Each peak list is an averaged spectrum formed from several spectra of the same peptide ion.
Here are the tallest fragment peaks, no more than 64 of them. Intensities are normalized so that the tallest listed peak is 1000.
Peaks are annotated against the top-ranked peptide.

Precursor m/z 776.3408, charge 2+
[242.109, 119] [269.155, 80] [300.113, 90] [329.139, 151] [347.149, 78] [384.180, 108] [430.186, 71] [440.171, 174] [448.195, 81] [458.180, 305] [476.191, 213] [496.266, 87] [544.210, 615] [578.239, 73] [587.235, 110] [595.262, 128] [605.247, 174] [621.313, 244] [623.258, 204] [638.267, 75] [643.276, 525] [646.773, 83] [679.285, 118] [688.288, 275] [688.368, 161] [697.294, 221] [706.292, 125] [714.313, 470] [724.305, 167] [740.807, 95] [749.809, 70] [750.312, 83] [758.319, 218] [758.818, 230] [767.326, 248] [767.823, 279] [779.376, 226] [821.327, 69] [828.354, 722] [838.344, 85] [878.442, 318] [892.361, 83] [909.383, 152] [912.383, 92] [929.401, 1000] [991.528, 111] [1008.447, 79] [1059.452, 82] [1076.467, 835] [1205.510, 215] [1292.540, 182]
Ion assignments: [(269.16, "y2 +HI"), (384.18, "y3 +D"), (544.21, "y4 +C[+57.0215]"), (643.28, "y5 +V"), (714.31, "y6 +A"), (828.35, "y7 +N"), (929.40, "y8 +T"), (1076.47, "y9 +F"), (1205.51, "y10 +E"), (1292.54, "y11 +S"), (646.77, "y11^2"), (697.29, "y12^2 +T"), (740.81, "y13^2 +S"), (347.15, "b4"), (476.19, "b5 +E"), (623.26, "b6 +F"), (724.31, "b7 +T"), (838.34, "b8 +N"), (909.38, "b9 +A"), (1008.45, "b10 +V"), (688.29, "y12-H2O^2"), (242.11, "b3-H2O"), (329.14, "b4-H2O"), (458.18, "b5-H2O"), (605.25, "b6-H2O"), (706.29, "b7-H2O"), (892.36, "b9-NH3"), (448.20, "a5"), (595.26, "a6"), (767.33, "parent-H2O^2"), (767.82, "parent-NH3^2")]
Candidates:
* ASTSEFTNAVC[+57.0215]DHI, 0.99
Chemical formula: C64H98N18O25S; Calculated mass: 1550.6671 Da; Share of listed intensity explained: 75%; Order not shown by the fragments: H13-I14

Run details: The specimen is from Zea mays. The fragmentation method was CID.